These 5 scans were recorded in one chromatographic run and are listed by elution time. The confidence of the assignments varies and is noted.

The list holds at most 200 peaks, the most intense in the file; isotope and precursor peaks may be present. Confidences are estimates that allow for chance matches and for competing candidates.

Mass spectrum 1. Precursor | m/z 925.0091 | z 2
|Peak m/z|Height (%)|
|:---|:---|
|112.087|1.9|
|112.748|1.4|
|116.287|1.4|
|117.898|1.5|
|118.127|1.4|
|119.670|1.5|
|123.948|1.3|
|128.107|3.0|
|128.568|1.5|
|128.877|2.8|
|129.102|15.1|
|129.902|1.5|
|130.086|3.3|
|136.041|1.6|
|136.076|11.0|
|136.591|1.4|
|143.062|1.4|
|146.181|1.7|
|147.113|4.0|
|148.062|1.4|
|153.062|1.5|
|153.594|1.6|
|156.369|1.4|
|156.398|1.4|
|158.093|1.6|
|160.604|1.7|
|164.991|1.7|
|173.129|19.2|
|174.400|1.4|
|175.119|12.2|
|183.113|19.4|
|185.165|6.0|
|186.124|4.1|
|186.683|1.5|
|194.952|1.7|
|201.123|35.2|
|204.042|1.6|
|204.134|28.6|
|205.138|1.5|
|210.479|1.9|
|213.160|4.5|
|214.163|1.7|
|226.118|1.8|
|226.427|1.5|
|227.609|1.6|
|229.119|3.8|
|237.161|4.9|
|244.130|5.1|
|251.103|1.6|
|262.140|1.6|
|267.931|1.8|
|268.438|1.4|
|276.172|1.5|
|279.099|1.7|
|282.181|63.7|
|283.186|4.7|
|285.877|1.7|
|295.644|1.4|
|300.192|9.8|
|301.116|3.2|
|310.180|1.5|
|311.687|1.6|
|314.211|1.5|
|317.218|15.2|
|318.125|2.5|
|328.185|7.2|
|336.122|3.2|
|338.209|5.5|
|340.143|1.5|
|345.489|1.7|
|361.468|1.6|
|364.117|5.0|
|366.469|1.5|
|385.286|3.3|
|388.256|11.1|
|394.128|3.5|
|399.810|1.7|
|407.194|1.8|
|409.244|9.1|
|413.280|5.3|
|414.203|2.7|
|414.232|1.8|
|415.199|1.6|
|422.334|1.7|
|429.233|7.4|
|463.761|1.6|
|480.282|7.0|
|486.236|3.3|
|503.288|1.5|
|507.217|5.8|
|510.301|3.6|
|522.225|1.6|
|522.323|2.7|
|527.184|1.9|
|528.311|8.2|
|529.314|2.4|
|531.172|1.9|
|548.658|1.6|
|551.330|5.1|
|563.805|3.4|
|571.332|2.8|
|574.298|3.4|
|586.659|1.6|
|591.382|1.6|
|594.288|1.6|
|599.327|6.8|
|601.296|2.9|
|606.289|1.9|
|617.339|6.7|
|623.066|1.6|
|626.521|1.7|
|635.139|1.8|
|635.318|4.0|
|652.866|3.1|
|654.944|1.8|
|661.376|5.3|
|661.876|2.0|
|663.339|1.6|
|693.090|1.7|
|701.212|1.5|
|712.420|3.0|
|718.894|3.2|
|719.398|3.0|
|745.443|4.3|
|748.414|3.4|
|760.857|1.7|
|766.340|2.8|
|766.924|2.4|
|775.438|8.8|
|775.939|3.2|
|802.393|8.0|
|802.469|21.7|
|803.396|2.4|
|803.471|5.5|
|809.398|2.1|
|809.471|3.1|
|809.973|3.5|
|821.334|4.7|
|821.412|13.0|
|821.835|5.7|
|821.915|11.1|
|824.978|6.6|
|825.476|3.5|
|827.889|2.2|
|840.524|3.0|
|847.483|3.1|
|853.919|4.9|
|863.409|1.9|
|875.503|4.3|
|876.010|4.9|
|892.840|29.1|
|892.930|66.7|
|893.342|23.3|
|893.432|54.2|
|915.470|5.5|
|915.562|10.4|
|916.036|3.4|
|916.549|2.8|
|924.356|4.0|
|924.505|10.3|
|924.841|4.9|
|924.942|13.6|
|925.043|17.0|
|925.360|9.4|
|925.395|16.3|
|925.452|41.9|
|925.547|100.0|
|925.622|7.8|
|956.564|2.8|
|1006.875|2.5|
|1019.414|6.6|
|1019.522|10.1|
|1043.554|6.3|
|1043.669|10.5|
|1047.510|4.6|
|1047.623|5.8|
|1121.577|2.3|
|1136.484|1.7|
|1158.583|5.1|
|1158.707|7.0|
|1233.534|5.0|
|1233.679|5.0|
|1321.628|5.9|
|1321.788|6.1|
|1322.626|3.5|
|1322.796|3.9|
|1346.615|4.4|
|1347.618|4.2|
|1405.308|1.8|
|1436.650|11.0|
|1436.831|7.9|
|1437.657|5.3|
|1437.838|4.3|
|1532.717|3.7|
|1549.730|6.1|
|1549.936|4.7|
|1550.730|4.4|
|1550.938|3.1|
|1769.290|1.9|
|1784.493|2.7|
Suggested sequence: VTVLDYDKIGKNDAIGK (prob. 0.99)
Mods: none | Protein's organism: Homo sapiens | Measured neutral mass: 1848.004 Da
Interpreted peaks: y1-H2O (129.10), y1-NH3 (130.09), imm Y (136.08), y1 (147.11), a2 (173.13), b2-H2O (183.11), y2-H2O (186.12), b2 (201.12), y2 (204.13), y2 M+1 (205.14), b3-H2O (282.18), b3-H2O M+1 (283.19), b3 (300.19), internal NDA (301.12), internal TVL (314.21), y3 (317.22), internal VLD (328.19), y4 (388.26), internal DYD (394.13), internal YDK (407.19), b4 (413.28), internal TVLD (429.23), y5 (503.29)

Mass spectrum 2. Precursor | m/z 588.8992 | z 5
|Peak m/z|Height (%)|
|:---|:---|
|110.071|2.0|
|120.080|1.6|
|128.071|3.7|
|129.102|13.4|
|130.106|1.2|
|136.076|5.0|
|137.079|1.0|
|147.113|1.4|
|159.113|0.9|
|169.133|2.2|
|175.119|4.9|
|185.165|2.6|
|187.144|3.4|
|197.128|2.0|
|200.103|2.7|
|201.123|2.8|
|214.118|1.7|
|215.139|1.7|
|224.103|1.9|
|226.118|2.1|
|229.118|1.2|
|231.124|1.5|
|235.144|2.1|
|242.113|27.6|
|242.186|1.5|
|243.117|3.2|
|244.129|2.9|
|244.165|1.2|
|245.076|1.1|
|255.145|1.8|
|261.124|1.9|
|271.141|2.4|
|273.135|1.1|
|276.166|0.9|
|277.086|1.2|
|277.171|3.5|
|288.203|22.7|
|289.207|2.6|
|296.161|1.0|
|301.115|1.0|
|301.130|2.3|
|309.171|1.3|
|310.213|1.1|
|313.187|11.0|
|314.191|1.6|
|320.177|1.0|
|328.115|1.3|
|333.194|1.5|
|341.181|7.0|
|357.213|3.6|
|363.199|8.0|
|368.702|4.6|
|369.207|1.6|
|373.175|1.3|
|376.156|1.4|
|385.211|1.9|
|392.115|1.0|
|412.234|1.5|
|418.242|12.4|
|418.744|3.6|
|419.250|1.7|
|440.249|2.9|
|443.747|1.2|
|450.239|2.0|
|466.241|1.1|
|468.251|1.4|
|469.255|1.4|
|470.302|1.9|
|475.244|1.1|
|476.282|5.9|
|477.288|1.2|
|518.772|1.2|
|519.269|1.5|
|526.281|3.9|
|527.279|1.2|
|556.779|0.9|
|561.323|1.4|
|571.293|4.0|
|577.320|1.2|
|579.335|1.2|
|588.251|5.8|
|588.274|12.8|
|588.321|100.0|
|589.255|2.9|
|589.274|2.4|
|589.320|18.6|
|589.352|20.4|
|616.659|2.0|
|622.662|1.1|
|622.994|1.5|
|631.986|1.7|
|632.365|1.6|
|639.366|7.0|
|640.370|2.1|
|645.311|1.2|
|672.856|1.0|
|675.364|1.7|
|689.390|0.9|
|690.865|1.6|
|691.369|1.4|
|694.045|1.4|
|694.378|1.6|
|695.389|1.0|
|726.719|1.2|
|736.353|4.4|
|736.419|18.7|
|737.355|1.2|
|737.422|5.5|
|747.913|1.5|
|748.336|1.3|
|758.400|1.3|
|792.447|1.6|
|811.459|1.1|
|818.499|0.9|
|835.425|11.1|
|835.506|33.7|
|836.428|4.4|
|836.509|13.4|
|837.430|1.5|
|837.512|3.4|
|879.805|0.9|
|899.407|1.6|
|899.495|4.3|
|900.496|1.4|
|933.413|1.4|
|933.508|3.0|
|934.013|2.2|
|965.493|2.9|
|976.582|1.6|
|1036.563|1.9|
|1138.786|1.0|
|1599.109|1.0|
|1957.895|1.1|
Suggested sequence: IKDIM(ox)EDTIEDKLDTKHYPYISTR (prob. 0.90)
Mods: oxidation on M5 | Protein's organism: Homo sapiens | Measured neutral mass: 2939.460 Da
Interpreted peaks: imm H (110.07), imm Y (136.08), imm Y M+1 (137.08), y1 (175.12), b2 (242.19), y2 (276.17), b5++ (309.17), y5++ (320.18), b3 (357.21), y3 (363.20), y6++ (368.70), y6++ M+1 (369.21), y7++ (450.24), b4 (470.30), y4 (476.28), y4 M+1 (477.29), y8++ (518.77), y8++ M+1 (519.27), y15+++ (622.66), y15+++ M+1 (622.99)

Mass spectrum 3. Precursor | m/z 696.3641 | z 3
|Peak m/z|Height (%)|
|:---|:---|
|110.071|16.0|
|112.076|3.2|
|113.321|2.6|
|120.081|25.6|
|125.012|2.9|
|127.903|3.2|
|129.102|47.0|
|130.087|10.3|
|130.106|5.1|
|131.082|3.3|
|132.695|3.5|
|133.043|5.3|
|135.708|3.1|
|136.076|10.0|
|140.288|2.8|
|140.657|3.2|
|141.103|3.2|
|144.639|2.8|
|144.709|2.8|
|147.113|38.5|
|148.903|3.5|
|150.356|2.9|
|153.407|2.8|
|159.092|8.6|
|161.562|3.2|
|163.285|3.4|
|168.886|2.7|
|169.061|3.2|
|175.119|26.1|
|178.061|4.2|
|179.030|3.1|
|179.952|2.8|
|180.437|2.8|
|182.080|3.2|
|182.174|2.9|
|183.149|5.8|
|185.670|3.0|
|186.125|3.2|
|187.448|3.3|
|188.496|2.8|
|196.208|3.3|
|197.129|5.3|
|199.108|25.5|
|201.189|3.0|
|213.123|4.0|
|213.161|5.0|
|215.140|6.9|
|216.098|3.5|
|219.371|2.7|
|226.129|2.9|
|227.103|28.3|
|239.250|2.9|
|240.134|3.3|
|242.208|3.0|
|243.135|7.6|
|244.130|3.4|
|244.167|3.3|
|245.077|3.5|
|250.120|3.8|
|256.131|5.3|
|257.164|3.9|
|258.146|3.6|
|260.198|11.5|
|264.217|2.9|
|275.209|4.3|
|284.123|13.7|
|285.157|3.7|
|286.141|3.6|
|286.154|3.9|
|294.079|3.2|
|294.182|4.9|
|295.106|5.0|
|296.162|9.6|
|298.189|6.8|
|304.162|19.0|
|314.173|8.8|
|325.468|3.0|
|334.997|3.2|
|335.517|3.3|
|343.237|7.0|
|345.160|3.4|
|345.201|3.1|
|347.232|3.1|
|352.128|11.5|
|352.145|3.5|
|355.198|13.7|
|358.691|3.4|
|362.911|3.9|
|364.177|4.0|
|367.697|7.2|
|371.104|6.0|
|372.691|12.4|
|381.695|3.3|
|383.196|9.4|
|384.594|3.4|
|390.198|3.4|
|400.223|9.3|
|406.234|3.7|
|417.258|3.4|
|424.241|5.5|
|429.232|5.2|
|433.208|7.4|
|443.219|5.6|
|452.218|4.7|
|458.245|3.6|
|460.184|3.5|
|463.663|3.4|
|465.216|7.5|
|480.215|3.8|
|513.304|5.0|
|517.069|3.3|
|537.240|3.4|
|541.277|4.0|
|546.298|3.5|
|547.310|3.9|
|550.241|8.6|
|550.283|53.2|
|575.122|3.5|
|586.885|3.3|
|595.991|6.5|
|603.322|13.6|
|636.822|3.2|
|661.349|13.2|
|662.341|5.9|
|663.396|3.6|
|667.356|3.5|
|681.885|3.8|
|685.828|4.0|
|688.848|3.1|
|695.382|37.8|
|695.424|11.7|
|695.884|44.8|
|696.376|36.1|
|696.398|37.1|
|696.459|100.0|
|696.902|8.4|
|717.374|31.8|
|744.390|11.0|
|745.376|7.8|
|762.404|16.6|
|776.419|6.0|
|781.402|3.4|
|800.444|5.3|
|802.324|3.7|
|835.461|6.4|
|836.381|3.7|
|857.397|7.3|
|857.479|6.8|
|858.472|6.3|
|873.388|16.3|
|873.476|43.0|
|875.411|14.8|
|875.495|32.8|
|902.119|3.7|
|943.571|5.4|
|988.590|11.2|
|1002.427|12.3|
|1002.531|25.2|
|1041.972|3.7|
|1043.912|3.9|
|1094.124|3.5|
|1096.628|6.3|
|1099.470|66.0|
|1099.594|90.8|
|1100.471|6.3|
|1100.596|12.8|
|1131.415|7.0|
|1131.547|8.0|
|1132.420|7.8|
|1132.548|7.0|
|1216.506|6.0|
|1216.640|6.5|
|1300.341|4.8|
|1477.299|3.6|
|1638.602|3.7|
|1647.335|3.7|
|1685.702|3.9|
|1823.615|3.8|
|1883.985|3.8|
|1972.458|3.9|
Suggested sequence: VGKDNFTLIPEGVNGIEER (prob. 0.80)
Measured neutral mass: 2086.070 Da
Interpreted peaks: imm F (120.08), a2 (129.10), a2 M+1 (130.11), y1 (175.12), internal NGI (285.16), internal EGV (286.14), y2-H2O (286.15), y2 (304.16), b7-H2O++ (372.69), b7++ (381.70), b4-NH3 (383.20), b4 (400.22), b8-H2O++ (429.23), y3 (433.21), y10-H2O++ (541.28), y4 (546.30), y10++ (550.28), y5 (603.32), b6 (661.35), b15-H2O++ (762.40)

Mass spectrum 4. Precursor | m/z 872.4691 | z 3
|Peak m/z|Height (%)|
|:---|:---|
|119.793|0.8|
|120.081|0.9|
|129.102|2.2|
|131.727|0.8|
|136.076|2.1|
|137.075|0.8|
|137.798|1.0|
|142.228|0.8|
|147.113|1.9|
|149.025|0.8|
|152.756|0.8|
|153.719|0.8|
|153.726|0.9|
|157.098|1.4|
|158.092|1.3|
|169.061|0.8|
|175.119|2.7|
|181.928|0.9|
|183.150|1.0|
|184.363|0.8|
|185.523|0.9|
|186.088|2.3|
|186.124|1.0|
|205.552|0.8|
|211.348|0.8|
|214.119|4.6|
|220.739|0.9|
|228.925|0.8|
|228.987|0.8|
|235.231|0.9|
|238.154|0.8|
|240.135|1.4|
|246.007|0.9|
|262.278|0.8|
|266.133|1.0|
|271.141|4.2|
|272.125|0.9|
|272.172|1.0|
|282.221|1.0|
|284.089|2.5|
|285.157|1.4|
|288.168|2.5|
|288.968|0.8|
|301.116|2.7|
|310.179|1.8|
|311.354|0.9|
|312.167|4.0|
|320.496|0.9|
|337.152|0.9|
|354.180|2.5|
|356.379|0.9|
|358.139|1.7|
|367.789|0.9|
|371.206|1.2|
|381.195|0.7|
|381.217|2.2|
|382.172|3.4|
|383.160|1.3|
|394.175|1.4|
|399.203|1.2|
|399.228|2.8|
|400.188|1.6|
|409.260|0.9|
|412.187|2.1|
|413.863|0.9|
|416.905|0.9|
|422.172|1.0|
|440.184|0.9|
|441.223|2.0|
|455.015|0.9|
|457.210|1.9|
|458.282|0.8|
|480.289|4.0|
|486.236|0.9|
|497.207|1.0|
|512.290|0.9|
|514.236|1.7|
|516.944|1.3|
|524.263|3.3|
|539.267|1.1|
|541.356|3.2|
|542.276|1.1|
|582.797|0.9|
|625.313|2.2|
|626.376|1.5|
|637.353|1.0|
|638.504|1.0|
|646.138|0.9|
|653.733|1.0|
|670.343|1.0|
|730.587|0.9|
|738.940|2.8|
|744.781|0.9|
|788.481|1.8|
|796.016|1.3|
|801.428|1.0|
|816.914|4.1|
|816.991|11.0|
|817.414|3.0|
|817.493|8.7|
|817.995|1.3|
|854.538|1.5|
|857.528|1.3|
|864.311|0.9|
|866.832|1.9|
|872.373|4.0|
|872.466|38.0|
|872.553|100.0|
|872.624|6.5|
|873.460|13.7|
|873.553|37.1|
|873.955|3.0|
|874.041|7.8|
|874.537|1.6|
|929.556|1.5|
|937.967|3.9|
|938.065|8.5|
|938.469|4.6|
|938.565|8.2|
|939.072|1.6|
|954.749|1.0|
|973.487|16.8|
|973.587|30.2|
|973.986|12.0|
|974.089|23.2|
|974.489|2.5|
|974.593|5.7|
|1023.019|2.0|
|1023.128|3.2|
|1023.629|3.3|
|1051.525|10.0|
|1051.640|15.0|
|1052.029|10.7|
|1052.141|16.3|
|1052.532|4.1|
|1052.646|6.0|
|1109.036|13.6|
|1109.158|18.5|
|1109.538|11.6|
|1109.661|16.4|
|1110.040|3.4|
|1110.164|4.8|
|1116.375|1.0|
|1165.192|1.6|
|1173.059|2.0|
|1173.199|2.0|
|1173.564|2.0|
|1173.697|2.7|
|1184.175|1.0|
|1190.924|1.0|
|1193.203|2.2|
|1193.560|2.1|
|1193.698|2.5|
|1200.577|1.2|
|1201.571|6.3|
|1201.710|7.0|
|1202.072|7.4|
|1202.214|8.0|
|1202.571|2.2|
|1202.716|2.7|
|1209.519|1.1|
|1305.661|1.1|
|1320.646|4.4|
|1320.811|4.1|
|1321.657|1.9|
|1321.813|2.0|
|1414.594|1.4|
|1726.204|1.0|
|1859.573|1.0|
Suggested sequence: GGVGQDGVAELGVRPGGGPVSVELVGPR (prob. 0.90)
Mods: none | Protein's organism: Homo sapiens | Measured neutral mass: 2614.385 Da
Interpreted peaks: y1-NH3 (158.09), y1 (175.12), a3 (186.12), b3 (214.12), b4 (271.14), y2 (272.17), y3-NH3 (312.17), a5 (371.21), b5-H2O (381.20), b5-NH3 (382.17), b5 (399.20), b6-NH3 (497.21), precursor+++ (872.47)

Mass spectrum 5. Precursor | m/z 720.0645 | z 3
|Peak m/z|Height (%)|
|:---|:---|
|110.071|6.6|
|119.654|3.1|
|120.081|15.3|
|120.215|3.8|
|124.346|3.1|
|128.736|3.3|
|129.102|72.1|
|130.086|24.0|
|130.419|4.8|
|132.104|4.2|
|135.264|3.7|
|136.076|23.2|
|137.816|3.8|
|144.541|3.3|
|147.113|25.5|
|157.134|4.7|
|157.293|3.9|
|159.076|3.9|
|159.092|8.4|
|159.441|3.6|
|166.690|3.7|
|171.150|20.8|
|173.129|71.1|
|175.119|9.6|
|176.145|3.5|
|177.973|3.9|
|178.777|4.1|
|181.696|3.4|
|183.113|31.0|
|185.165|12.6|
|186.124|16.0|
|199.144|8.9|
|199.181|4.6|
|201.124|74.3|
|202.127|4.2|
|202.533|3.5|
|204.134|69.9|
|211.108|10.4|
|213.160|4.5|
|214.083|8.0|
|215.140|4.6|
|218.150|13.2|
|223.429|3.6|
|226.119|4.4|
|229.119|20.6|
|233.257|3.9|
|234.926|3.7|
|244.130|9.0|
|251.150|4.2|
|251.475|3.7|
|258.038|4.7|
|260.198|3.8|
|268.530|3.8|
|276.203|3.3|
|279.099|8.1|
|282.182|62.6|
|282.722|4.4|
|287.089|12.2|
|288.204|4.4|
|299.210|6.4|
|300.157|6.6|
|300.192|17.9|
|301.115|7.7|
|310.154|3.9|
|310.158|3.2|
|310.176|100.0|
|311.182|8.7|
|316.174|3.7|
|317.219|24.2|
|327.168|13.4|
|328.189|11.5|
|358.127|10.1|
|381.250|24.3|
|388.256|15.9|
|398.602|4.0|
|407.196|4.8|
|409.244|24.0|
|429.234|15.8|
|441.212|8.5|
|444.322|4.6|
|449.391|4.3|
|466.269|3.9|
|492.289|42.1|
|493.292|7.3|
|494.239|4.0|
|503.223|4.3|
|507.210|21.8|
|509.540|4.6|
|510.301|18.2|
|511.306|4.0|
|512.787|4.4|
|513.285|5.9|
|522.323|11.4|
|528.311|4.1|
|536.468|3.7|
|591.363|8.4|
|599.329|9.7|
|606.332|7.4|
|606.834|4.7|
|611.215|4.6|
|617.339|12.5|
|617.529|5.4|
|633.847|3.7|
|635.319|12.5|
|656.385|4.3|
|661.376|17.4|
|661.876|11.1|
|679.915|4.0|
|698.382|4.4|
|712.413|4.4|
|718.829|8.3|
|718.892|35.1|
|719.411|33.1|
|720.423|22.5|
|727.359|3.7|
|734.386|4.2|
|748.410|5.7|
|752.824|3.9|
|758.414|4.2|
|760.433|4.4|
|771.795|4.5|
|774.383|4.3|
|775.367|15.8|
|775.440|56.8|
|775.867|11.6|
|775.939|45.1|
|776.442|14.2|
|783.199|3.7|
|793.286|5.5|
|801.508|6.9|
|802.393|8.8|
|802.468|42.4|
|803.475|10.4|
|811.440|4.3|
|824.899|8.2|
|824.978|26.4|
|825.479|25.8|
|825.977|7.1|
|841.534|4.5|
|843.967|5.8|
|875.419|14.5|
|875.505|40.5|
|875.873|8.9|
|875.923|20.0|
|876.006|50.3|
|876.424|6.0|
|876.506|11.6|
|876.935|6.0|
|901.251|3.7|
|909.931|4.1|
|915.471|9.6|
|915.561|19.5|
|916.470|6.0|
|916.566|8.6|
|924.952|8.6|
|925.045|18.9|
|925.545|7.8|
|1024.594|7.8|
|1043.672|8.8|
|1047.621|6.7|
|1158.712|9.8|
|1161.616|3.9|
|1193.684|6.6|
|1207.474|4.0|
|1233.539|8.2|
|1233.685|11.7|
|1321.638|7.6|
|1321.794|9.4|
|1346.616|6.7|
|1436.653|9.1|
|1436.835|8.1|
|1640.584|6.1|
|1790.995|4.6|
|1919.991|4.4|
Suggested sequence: (pyro)-QVVVTVLDYDKIGKNDAIGK (prob. 0.90)
Mods: cyclisation to pyroglutamate on the N-terminus | Protein's organism: Homo sapiens | Measured neutral mass: 2157.172 Da
Interpreted peaks: y1-H2O (129.10), y1-NH3 (130.09), imm Y (136.08), y1 (147.11), a2 (183.11), y2-H2O (186.12), y2 (204.13), b2 (211.11), a3 (282.18), y3-H2O (299.21), internal DAI (300.16), y3-NH3 (300.19), internal NDA (301.12), b3 (310.18), b3 M+1 (311.18), y3 (317.22), internal VLD (328.19), a4 (381.25), y4 (388.26), internal YDK (407.20), b4 (409.24), internal TVLD (429.23), internal LDYD (507.21), b13-H2O++ (698.38)

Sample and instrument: The biological source of the sample is Homo sapiens. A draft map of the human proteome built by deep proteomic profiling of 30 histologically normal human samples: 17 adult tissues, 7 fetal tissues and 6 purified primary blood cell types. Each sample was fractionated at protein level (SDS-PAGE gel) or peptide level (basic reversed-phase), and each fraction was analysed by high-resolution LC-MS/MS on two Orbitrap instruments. The sample: clinical group: histologically normal; time: adult; material: frontal cortex; extract: basic reversed-phase peptide fractionation; method: basic reversed-phase fractionation, LTQ Orbitrap Elite; fraction: 16. MS2 fragmentation method: HCD.